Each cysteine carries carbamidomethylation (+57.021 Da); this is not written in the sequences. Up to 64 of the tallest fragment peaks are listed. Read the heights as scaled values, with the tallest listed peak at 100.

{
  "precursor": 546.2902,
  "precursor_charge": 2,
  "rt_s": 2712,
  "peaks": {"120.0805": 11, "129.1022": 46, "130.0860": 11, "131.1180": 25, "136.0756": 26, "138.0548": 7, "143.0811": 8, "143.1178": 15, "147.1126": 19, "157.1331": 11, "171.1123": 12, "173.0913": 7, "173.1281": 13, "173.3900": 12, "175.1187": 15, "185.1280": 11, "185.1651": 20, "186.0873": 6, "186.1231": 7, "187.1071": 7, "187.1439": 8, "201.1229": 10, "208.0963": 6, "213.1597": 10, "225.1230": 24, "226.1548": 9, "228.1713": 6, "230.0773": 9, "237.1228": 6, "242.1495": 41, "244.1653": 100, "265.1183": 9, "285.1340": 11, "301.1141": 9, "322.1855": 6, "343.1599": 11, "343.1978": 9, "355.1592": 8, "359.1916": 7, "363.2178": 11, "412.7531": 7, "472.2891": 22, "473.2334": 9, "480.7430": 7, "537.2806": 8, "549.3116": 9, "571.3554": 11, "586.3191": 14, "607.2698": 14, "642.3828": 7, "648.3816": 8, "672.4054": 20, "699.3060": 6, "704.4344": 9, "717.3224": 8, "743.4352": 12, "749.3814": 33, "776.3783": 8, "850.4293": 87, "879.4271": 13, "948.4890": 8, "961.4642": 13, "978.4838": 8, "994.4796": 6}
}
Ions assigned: 129.10: y1-H2O | 130.09: y1-NH3 | 136.08: Y immonium | 147.11: y1 | 225.12: b2-NH3 | 226.15: y2-H2O | 230.08: internal-ND | 237.12: y4++ | 242.15: b2 | 244.17: y2 | 265.12: internal-TY | 343.16: internal-LND | 343.20: b3 | 359.19: y3 | 473.23: y4 | 480.74: y8-H2O++ | 537.28: parent-H2O++ | 586.32: y5 | 749.38: y6 | 850.43: y7 | 961.46: y8-NH3 | 978.48: y8
Possible identities: {"IQTYLNDPK": 0.99}
Modifications: none | Calculated monoisotopic mass: 1090.5659 Da | Error: -0.0 ppm | Backbone bonds with an ion: 8 of 8 | Residues whose order the peaks leave open: none

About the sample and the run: Label-free metaproteomics of stool microbes from healthy volunteers and ulcerative colitis patients, run in parallel with 16S rRNA sequencing, to find proteins differing between the groups. A subset of samples was also enriched with a biotinylated fluorophosphonate probe to profile active serine hydrolases. Conditions of this sample: organism: human gut microbiota; material: fecal microbes (stool). Proteolytic enzyme: trypsin. Acquisition details: instrument Orbitrap Fusion, fragmentation HCD.